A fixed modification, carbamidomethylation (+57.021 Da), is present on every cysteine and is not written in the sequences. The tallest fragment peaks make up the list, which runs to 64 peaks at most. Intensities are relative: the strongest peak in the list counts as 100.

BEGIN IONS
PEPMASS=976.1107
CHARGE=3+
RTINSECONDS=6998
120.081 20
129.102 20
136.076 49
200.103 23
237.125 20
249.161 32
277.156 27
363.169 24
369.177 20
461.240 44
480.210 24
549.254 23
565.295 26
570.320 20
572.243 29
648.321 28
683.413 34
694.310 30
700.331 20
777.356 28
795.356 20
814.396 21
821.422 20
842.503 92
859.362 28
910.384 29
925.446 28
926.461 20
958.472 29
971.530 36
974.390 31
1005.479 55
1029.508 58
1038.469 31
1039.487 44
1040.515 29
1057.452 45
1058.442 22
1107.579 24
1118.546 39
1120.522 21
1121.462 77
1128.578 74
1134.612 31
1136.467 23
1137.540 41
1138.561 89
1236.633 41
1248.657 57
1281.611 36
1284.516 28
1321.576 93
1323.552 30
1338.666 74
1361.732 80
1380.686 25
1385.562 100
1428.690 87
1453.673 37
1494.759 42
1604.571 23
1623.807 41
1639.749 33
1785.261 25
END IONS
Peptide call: KAEQIIDCAVENGITYFDTADM[Oxidation]YDK (tentative, 50%); KAEQILDCAVENGITYFDTADM[Oxidation]YDK (tentative, 50%)
Ion assignments (first sequence): 572.24: y4, 859.36: y7, 974.39: y8, 1121.46: y9, 1284.52: y10, 1385.56: y11, 570.32: b5, 683.41: b6, 958.47: b8, 1029.51: b9, 1128.58: b10, 1428.69: b13, 129.10: y1-18, 694.31: y6-64, 795.36: y7-64, 910.38: y8-64, 1057.45: y9-64, 1321.58: y11-64, 277.16: b5-17^2+, 120.08: imm. F, 136.08: imm. Y

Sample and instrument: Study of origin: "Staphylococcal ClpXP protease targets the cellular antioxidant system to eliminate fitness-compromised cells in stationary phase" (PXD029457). Taxonomy: Staphylococcus aureus. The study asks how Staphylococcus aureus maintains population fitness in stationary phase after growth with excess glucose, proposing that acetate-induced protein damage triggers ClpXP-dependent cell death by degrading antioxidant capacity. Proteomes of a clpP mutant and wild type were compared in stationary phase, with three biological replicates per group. The digest was prepared with trypsin. Spectra from Orbitrap Fusion Lumos.